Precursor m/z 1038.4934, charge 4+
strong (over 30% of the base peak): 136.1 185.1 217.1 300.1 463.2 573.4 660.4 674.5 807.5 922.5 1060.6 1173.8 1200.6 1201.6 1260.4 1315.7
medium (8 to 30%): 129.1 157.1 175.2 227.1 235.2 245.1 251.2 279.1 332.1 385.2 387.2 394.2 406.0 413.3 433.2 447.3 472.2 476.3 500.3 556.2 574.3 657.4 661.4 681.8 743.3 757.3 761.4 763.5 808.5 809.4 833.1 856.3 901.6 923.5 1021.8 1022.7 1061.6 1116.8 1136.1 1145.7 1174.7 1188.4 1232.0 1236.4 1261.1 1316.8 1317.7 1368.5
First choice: VKEFGISPSDIPFSQGSGSRPDLSPSYDYDDFSPSITR
Confidence: strong, 90%
Modifications: none
Molecular formula: C184H272N46O64
Intensity explained: 57%
Backbone bonds with an ion: 15 of 37
Order not shown by the fragments: V1-I6, P8-D10, P12-Q15, G18-Y27, Y29-D30, S35-T37
Annotation: 136.1 -> imm. Y; 157.1 -> y1-H2O; 175.2 -> y1; 476.3 -> y4; 573.4 -> y5; 574.3 -> y5 13C; 657.4 -> b6-NH3; 660.4 -> y6; 661.4 -> y6 13C; 674.5 -> b6; 761.4 -> b7; 807.5 -> y7; 808.5 -> y7 13C; 922.5 -> y8; 923.5 -> y8 13C; 1060.6 -> b10; 1061.6 -> b10 13C; 1136.1 -> b22-H2O 2+; 1173.8 -> b11; 1174.7 -> b11 13C; 1188.4 -> y21 2+; 1200.6 -> y10; 1201.6 -> y10 13C; 1232.0 -> y22 2+; 1260.4 -> y23 2+; 1315.7 -> y11; 1316.8 -> y11 13C

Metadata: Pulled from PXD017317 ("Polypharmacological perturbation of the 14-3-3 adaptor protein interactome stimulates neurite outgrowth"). The sample was prepared from Rattus norvegicus. The sample: material: cortical neuron lysate; time: 7 days in vitro; extract: GST-14-3-3 epsilon pull-down. Digestion of the proteins employed trypsin. Recorded on Orbitrap Fusion. The fragment scans are low resolution (about ±0.5 m/z).